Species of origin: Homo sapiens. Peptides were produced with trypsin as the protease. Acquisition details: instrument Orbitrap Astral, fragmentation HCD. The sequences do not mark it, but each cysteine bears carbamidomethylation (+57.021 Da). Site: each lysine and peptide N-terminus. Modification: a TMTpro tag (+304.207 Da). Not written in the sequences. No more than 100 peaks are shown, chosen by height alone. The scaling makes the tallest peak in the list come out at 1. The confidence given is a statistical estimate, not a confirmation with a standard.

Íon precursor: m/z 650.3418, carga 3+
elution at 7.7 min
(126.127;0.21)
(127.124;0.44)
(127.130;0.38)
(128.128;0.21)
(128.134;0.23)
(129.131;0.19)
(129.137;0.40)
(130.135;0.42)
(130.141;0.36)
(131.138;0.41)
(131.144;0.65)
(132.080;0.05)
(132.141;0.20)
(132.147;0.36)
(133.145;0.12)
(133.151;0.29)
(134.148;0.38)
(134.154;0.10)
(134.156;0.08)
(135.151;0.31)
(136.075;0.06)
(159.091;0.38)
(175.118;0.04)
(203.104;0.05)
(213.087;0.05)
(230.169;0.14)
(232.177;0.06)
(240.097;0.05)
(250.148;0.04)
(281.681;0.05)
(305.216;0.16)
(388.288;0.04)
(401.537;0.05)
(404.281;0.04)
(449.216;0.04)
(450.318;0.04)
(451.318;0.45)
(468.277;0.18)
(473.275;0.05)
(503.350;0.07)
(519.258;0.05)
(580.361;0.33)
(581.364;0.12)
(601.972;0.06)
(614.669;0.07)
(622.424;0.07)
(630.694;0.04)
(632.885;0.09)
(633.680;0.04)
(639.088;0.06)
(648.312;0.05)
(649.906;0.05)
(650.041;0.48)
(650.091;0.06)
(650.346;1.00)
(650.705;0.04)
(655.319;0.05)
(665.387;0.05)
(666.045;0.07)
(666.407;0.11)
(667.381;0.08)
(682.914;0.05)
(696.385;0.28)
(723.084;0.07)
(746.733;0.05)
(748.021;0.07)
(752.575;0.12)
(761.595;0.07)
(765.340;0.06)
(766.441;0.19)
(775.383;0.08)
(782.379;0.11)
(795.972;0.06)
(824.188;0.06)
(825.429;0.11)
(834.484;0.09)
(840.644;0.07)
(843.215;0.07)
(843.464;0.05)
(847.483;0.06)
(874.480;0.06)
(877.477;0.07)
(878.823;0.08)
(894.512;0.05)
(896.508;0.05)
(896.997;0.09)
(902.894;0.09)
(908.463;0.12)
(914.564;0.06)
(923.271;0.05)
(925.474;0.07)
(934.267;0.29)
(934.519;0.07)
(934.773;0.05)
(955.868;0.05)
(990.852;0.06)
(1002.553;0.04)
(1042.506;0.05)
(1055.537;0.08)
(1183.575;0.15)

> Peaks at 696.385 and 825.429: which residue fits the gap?
The distance between the peaks is 129.044, which fits the residue mass of glutamate (E), 129.043.

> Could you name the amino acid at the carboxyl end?
Lysine [K].

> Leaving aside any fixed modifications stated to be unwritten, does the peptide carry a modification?
No modifications to list.

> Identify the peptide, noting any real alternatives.
YLDETEQWEK 99%

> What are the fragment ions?
tag reporter (126.127), tag reporter (127.124), tag reporter (127.130), tag reporter (128.128), tag reporter (128.134), tag reporter (129.131), tag reporter (129.137), tag reporter (130.135), tag reporter (130.141), tag reporter (131.138), tag reporter (131.144), tag reporter (132.141), tag reporter (132.147), tag reporter (133.145), tag reporter (133.151), tag reporter (134.148), tag reporter (134.154), tag reporter (134.156), tag reporter (135.151), imm(Y) (136.075), imm(W) (159.091), y2-H2O^2+ (281.681), tag ion (305.216), y1 (451.318), b1 (468.277), y2 (580.361), y2 iso1 (581.364), precursor^3+ (650.346), b3 (696.385), y3 (766.441), b4 (825.429), y4-NH3 (877.477), b5-H2O (908.463), b7 (1183.575)

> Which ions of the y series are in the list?
y1, y2 and y3.